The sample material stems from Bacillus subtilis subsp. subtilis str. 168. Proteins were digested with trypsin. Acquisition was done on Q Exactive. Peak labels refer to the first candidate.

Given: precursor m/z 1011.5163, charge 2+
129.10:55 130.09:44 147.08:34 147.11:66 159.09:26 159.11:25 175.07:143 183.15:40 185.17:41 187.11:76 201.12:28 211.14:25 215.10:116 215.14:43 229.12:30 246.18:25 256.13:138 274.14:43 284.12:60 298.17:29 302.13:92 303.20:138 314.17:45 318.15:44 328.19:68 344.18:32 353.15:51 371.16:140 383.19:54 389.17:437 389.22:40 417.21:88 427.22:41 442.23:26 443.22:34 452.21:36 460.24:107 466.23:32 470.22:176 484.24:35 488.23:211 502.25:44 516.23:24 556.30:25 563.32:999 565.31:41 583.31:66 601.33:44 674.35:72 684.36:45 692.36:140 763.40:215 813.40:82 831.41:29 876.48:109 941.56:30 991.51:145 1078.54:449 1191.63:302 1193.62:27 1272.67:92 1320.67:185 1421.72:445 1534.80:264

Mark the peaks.
129.10 y1-H2O; 130.09 y1-NH3; 147.08 a2; 147.11 y1; 159.11 internal-SV-CO; 175.07 b2; 187.11 internal-SV; 201.12 internal-LS; 215.10 internal-VD; 215.14 internal-LT; 229.12 internal-DI; 246.18 y2; 256.13 b3-H2O; 274.14 b3; 284.12 internal-SVD-H2O; 302.13 internal-SVD; 303.20 y3; 314.17 internal-VDV; 318.15 internal-PYG; 328.19 internal-DVL; 344.18 internal-LTE; 371.16 b4-H2O; 389.17 b4; 417.21 internal-PYGV; 460.24 a5; 470.22 b5-H2O; 488.23 b5; 563.32 y5; 583.31 b6-H2O; 674.35 y6-H2O; 684.36 b7-H2O; 692.36 y6; 763.40 y7; 813.40 b8-H2O; 831.41 b8; 876.48 y8; 991.51 y9; 1078.54 y10; 1191.63 y11; 1320.67 y12; 1421.72 y13; 1534.80 y14

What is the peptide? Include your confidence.
SSVDVLTELSDIAEPYGVK (0.99)

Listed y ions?
y1, y2, y3, y5, y6, y7, y8, y9, y10, y11, y12, y13 and y14.

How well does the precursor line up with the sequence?
-1.2 ppm, based on a calculated m/z of 1011.5175.

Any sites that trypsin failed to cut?
None were missed.